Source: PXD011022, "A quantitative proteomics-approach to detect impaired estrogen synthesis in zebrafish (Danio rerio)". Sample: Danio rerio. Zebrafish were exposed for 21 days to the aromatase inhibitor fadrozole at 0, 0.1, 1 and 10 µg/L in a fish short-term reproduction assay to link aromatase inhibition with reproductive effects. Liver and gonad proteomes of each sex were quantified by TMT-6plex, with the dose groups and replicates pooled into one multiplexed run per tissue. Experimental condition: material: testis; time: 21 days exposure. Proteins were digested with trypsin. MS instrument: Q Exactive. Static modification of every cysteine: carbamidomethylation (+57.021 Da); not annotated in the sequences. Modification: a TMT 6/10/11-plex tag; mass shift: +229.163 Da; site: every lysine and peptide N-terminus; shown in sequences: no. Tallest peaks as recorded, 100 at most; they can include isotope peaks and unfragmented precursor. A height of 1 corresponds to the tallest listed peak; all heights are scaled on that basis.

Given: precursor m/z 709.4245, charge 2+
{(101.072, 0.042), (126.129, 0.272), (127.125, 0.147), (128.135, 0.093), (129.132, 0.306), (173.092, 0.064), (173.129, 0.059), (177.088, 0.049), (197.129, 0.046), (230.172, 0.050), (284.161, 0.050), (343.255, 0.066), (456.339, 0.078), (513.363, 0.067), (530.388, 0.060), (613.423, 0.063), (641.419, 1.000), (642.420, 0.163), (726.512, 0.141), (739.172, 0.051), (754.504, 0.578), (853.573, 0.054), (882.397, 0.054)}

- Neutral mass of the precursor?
  In daltons, 1416.834, from (m/z − 1.00728) × 2.

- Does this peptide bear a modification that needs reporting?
  No modification to report.

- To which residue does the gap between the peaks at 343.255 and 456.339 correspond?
  The peaks are 113.084 apart, matching leucine or isoleucine (L/I) with residue mass 113.084.

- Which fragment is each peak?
  177.088 y2 +AS, 343.255 b1 +L, 456.339 b2 +I, 513.363 b3 +G, 641.419 b4 +Q, 754.504 b5 +I, 853.573 b6 +V, 613.423 a4, 726.512 a5, 173.092 internal-TA, 101.072 immonium Q, 230.172 whole tag, 126.129 reporter, 127.125 reporter, 128.135 reporter, 129.132 reporter, 642.420 b4 isotope

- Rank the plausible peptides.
    LIGQIVSSITAS (99%)

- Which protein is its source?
  Tubulin alpha chain (tuba8l5, D1MCG5), residues 258 to 269 (other genes whose proteins hold it: 6).

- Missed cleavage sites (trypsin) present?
  No, none.